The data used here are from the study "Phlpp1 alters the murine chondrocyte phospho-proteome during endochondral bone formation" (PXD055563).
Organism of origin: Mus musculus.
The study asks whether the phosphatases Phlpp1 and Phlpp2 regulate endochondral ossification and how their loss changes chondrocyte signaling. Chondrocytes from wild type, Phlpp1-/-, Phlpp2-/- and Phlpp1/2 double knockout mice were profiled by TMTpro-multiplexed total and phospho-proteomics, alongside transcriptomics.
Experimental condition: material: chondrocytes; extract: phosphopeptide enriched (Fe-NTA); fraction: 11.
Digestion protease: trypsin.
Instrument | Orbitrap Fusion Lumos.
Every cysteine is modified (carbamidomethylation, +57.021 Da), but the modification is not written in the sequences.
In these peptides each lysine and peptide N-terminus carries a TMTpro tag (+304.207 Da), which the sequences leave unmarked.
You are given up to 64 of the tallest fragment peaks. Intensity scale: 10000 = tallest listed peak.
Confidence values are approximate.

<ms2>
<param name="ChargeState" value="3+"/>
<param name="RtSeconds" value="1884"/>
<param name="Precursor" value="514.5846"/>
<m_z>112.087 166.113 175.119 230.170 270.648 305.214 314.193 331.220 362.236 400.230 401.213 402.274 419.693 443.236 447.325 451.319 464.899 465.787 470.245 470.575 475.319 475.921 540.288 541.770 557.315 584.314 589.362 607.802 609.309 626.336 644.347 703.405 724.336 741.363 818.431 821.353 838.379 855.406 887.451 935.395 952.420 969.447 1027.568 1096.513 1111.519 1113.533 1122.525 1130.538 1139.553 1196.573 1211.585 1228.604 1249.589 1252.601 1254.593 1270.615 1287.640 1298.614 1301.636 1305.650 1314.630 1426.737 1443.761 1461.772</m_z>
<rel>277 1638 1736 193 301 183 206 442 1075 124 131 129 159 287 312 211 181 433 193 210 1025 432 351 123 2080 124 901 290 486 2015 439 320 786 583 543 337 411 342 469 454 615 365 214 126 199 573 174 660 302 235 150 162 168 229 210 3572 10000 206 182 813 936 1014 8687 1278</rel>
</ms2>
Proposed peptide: GLNNDS(+79.97)PERR - 99%
PTMs: phosphorylation on S6
Error: -0.0 ppm
Cleavages seen: 8 of 9
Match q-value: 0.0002
Observed mass: 1540.732 Da
Residues whose order the peaks leave open: P7-E8
Peak labels: 175.12 y1, 331.22 y2, 166.11 y2++, 557.32 y4, 362.24 b1, 475.32 b2, 589.36 b3, 703.41 b4, 818.43 b5, 314.19 y2-NH3, 443.24 y3-NH3, 540.29 y4-NH3, 270.65 y4-NH3++, 626.34 y5-H3PO4, 741.36 y6-H3PO4, 855.41 y7-H3PO4, 969.45 y8-H3PO4, 541.77 y9-H3PO4++, 887.45 b6-H3PO4, 447.33 a2, 112.09 imm R-NH3, 305.21 cleaved tag